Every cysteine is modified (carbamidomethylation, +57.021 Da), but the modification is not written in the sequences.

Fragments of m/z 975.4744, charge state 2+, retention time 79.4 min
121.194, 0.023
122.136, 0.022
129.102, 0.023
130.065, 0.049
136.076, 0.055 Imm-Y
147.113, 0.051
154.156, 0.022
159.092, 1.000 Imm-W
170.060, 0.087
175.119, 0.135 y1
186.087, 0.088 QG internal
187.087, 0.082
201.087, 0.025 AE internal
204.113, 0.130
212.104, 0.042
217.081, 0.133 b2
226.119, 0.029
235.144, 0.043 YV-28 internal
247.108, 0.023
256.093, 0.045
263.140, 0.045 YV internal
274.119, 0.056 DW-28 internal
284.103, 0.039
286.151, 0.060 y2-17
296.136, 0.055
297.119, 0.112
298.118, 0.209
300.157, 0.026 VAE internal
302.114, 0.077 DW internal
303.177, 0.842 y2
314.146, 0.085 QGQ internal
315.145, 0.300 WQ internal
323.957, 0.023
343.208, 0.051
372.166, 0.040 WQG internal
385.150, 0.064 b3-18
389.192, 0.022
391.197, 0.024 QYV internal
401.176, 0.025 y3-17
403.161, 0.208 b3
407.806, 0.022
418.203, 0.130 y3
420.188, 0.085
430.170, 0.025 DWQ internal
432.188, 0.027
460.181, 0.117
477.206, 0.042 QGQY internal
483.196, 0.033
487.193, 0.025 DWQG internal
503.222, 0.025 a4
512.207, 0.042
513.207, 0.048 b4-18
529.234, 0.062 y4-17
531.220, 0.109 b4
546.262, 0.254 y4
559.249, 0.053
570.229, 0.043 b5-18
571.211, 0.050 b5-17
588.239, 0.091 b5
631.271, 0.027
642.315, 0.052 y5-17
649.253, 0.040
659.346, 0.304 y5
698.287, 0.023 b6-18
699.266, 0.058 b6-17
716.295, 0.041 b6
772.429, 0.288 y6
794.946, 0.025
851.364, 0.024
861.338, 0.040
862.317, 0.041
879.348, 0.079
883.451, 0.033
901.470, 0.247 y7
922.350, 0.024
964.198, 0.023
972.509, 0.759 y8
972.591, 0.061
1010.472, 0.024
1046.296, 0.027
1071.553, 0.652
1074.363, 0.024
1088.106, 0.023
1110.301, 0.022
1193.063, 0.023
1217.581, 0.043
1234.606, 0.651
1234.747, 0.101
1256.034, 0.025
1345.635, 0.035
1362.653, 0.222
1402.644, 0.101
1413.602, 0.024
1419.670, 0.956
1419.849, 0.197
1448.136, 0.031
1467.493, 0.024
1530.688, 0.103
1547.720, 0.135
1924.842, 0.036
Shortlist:
* TDWQGQYVAELLQDQR - firm
Modified residues: none; Calculated monoisotopic mass: 1948.9279 Da; Matched intensity: 53%; Backbone bonds with an ion: 13 of 15; Protein match: Phosphofurin acidic cluster sorting protein 1 (PACS1, Q6VY07); Organism: Homo sapiens; Measured neutral mass: 1948.934 Da

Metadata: The sample was sourced from Homo sapiens. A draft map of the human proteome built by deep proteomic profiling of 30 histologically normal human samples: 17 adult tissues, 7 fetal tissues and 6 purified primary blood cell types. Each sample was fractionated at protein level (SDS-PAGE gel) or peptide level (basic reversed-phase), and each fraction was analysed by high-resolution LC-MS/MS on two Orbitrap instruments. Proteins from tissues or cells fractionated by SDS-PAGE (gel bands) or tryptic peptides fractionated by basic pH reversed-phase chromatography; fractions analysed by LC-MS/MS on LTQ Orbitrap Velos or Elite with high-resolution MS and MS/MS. Fragmentation was done with HCD.